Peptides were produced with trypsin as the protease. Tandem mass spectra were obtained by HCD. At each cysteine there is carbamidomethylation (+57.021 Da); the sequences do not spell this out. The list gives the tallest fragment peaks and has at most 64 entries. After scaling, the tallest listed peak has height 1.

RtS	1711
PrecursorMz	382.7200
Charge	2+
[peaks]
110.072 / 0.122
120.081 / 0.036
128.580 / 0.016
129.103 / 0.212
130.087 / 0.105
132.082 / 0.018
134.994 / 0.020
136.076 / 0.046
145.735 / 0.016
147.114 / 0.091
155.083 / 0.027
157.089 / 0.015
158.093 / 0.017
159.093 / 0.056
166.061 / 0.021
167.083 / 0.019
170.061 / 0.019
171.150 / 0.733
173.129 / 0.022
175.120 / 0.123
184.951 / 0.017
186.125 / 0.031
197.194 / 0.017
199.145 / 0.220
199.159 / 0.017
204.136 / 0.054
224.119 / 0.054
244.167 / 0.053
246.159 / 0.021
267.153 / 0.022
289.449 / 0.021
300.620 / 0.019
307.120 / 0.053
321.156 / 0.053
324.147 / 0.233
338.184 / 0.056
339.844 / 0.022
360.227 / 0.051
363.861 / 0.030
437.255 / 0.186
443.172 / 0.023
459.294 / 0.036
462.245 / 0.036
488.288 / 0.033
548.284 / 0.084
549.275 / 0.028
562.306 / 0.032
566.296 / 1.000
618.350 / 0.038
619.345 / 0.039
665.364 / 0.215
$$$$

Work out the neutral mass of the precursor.
First m/z − 1.00728, then × 2: 763.425 Da.

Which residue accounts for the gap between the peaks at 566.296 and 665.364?
The peaks are 99.068 apart, matching valine (V) with residue mass 99.068.

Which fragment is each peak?
566.296: y4+
171.150: a2+
199.145: b2+
665.364: y5+
437.255: y3+
175.120: y1+
548.284: y4-H2O+
338.184: y2+
321.156: y2-NH3+
136.076: imm. Y
549.275: y4-NH3+
158.093: y1-NH3+

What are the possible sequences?
VVQ[+0.9840]VYR [99%]